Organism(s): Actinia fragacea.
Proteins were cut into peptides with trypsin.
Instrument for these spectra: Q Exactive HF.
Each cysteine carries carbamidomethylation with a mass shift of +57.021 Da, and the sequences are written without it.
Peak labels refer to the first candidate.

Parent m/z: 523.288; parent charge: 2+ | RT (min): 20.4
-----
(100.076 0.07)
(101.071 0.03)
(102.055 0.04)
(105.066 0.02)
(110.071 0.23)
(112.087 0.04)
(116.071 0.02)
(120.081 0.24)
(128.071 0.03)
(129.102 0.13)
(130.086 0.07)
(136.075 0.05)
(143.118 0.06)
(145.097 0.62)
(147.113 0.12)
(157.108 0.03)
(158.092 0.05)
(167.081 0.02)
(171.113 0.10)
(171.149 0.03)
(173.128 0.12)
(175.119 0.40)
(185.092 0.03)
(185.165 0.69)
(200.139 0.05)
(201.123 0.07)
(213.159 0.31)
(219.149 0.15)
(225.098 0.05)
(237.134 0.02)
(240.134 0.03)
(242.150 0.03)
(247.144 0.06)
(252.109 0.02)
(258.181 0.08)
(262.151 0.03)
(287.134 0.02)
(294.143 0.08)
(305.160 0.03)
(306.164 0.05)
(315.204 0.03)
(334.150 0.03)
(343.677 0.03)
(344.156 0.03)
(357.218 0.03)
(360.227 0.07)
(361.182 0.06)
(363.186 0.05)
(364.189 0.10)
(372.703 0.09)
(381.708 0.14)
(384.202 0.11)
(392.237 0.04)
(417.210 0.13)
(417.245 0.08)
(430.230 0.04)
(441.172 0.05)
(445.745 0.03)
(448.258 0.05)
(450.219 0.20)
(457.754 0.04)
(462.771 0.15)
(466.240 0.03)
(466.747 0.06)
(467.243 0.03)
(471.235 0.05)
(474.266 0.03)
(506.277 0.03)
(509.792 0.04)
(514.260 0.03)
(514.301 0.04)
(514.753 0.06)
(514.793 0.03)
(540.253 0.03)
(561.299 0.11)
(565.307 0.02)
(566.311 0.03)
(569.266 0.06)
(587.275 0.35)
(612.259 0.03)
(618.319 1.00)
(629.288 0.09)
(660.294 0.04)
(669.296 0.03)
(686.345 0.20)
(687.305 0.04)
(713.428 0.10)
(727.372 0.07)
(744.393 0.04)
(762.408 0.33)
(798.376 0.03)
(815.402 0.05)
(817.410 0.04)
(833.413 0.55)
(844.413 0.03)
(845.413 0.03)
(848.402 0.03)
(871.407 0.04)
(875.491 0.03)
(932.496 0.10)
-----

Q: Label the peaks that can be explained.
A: y1 (147.113), y3 (363.186), y4 (450.219), y5 (587.275), y5++ (294.143), y6 (686.345), y6++ (343.677), y7 (833.413), y7++ (417.210), y8++ (466.747), b2 (213.159), b3 (360.227), y1-H2O (129.102), y1-NH3 (130.086), y5-H2O (569.266), y7-H2O (815.402), a2 (185.165), internal FVH (384.202), internal HSSE (441.172), internal FVHS (471.235), immonium E (102.055), immonium H (110.071), immonium F (120.081)

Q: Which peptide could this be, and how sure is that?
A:
1. LVFVHSSEK 0.99

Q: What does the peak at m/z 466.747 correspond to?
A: mz=466.747; ion=y8++; description=the last 8 residues (VFVHSSEK), charge 2+

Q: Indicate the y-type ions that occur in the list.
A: y1, y3, y4, y5, y6, y7 and y8.

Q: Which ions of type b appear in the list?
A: b2 and b3.

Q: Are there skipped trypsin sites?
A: It has none.